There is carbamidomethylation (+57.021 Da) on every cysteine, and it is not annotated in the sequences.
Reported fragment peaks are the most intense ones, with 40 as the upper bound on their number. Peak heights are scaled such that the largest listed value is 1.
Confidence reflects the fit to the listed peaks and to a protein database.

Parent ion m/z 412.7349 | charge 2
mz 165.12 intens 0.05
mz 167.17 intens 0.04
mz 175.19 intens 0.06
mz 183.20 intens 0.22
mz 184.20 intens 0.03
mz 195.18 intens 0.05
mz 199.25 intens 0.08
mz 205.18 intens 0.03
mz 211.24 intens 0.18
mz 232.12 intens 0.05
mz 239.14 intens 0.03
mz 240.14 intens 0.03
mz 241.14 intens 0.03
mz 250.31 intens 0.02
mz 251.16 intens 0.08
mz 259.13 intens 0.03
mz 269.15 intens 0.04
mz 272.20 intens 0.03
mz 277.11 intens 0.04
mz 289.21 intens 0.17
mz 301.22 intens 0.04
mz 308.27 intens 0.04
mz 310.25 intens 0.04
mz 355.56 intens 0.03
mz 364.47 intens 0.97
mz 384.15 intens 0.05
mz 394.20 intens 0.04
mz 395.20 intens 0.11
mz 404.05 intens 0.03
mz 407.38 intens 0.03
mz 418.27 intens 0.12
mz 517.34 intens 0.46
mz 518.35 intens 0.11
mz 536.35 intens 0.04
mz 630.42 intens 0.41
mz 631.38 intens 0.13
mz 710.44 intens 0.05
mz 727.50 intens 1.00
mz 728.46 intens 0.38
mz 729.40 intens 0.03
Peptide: PPLVENR
P(correct): 0.99
Other contenders: none
Formula: C36H61N11O11
Monoisotopic mass: 823.4552 Da
Error: +0.1 ppm
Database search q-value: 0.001
Neutral mass: 823.455 Da
Cleavage: one end was not made by the enzyme
Stretches of unproven order: none
Fragment ions: 167.17 a2; 175.19 y1; 195.18 b2; 272.20 y2-NH3; 289.21 y2; 308.27 b3; 364.47 y6++; 407.38 b4; 418.27 y3; 517.34 y4; 536.35 b5; 630.42 y5; 631.38 y5 isotope; 710.44 y6-NH3; 727.50 y6; 728.46 y6 isotope

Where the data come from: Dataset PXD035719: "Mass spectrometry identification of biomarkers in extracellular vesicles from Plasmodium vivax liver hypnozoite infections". Recorded for this sample: material: plasma extracellular vesicles. The peptides come from proteins digested with trypsin. The mass spectrometer used was Orbitrap Fusion Lumos, with HCD as the fragmentation method. Fragment masses are of low resolution, good to about 0.5 m/z.